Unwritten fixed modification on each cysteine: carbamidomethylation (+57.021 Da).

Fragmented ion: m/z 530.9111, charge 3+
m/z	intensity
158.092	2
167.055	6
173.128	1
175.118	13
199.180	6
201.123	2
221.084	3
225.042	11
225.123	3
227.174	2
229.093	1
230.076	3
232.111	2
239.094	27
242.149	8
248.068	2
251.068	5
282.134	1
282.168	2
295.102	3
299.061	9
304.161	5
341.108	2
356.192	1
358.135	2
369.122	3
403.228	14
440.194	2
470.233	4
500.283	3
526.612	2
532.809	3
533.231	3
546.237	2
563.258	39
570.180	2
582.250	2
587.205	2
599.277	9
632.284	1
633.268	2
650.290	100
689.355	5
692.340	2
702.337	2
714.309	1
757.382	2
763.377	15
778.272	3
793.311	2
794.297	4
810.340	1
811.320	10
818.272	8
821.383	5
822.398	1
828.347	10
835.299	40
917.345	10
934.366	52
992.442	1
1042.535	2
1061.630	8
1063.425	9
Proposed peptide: LQNNEN[+0.9840]NISCVER
How sure: 0.80
Next best: LQNNENN[+0.9840]ISCVER (prob. 0.20)
Identified fragments, assuming the first:
158.092,y_1-NH3
173.128,int. IS-CO
175.118,y_1
201.123,int. IS
225.123,b_2-NH3
229.093,int. NN
230.076,int. N[+0.9840]N
242.149,b_2
248.068,int. SC
282.134,y_4^2
304.161,y_2
356.192,b_3
358.135,int. NNE
403.228,y_3
470.233,b_4
546.237,y_4-NH3
563.258,y_4
582.250,b_5-NH3
599.277,b_5
632.284,y_5-H2O
633.268,y_5-NH3
650.290,y_5
714.309,b_6
763.377,y_6
810.340,b_7-H2O
811.320,b_7-NH3
828.347,b_7
992.442,y_8

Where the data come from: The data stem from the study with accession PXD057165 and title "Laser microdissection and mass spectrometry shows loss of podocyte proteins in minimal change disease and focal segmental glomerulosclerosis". Sampled organism(s): Homo sapiens. Conditions of this sample: material: kidney glomeruli (laser-microdissected, FFPE biopsy); clinical group: membranous nephropathy. The enzyme used for digestion was trypsin. MS instrument: Q Exactive.